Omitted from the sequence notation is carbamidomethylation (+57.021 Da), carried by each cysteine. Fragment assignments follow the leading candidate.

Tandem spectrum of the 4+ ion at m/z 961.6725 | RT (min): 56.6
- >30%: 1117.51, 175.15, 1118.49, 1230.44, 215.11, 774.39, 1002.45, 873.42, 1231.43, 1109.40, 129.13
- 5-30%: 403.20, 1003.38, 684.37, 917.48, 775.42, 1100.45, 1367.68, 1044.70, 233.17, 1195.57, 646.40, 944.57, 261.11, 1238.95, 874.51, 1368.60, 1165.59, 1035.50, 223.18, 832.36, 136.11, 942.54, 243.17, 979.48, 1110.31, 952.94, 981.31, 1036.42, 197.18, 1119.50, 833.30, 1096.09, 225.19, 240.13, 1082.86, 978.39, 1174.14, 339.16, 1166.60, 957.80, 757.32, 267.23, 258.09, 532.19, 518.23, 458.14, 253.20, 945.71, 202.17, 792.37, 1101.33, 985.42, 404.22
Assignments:
- y1, 175.15
- y3++, 202.17
- a2, 215.11
- b2-H2O, 225.19
- b2, 243.17
- b3-H2O, 339.16
- y3, 403.20
- y4, 532.19
- y5, 646.40
- y11++, 684.37
- y6-NH3, 757.32
- y6, 774.39
- y6 13C, 775.42
- b7-H2O, 792.37
- y7, 873.42
- y7 13C, 874.51
- y8, 1002.45
- y8 13C, 1003.38
- b10-H2O or y17-H2O++, 1035.50
- y17++, 1044.70
- y9, 1117.51
- y9 13C, 1118.49
- b21-H2O++, 1165.59
- y10, 1230.44
- y10 13C, 1231.43
- b22++ or y32+++, 1238.95
- y11, 1367.68
- y11 13C, 1368.60
Best hit: ELNSNHDGADETSEKEQQEAIEHIDEVQNEIDR + a sodium ion in place of a proton (+21.982 Da) (site open)
Posterior probability: 90%
Protein match: Isoform 2 of Protein SET (SET, Q01105-2)

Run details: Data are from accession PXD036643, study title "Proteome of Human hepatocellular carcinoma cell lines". Source species: Homo sapiens. Sample conditions: run type: fraction series; strain: HCCLM3; material: cultured cells; health: hepatocellular carcinoma; medium: DMEM with 10% fetal bovine serum; extract: whole-cell lysate tryptic peptides, high-pH reversed-phase fractionated; fraction: 1. Proteins were subjected to digestion with trypsin. Instrument: Q Exactive HF, HCD. Fragment m/z values are accurate only to about 0.5.